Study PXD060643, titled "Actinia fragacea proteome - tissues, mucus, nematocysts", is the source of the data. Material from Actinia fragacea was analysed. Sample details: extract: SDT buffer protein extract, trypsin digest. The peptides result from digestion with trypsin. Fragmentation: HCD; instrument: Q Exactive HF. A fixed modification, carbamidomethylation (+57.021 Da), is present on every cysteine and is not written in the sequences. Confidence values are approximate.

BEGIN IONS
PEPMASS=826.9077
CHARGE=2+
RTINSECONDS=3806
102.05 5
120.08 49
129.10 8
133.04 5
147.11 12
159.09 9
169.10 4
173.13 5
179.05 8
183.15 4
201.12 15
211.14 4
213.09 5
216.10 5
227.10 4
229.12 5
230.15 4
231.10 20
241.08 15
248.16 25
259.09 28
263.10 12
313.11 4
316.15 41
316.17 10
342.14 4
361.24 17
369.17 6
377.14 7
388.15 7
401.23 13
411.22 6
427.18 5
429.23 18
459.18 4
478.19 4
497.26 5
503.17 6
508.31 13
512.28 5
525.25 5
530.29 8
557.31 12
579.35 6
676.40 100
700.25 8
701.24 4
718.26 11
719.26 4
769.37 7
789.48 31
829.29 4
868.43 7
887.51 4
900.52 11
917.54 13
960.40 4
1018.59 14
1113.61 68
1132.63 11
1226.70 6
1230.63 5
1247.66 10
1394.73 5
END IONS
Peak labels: 147.11 y1 +K, 248.16 y2 +T, 361.24 y3 +L, 508.31 y4 +F, 579.35 y5 +A, 676.40 y6 +P, 789.48 y7 +L, 917.54 y8 +Q, 1018.59 y9 +T, 1132.63 y10 +N, 1247.66 y11 +D, 1394.73 y12 +F, 259.09 b2 +EE, 129.10 y1-H2O, 230.15 y2-H2O, 900.52 y8-NH3, 1230.63 y11-NH3, 241.08 b2-H2O, 388.15 b3-H2O, 503.17 b4-H2O, 718.26 b6-H2O, 960.40 b8-NH3, 102.05 a1, 231.10 a2, 169.10 int(PA), 183.15 int(LP-CO), 211.14 int(LP), 216.10 int(NT), 263.10 int(FD), 316.17 int(PAF), 377.14 int(FDN), 459.18 int(DNTQ), 478.19 int(FDNT), 530.29 int(PAFLT), 120.08 imm(F)
Top candidate: EEFDNTQLPAFLTK, probability 99%
Error: -5.1 ppm | Bond coverage: 12 of 13 | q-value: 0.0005 | Observed mass: 1651.801 Da | Order not shown by the fragments: none